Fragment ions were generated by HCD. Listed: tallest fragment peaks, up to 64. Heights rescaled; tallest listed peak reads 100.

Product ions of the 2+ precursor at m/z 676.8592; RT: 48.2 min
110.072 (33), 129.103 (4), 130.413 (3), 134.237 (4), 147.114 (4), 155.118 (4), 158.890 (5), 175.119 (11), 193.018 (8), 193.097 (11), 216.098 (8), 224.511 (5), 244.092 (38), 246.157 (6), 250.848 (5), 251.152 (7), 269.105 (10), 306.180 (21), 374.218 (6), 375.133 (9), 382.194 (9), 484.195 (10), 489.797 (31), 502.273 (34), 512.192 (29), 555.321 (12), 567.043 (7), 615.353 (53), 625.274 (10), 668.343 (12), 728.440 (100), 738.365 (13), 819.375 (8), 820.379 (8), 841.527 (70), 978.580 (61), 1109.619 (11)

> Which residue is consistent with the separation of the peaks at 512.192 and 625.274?
That is a gap of 113.082, so it matches leucine or isoleucine (L/I) (residue mass 113.084).

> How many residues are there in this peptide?
It has 11 residues.

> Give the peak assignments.
728.440: y6, 841.527: y7, 978.580: y8, 615.353: y5, 244.092: b2, 502.273: y4, 110.072: Imm-H, 489.797: y8++, 512.192: b4, 738.365: b6, 555.321: y9++, 668.343: prec-NH3++, 1109.619: y9, 175.119: y1, 484.195: a4, 625.274: b5, 269.105: int MH, 375.133: b3, 216.098: a2, 251.152: int HL, 246.157: y2, 374.218: y3

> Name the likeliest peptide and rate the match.
NEMHLLIQQAR
Match probability: 99%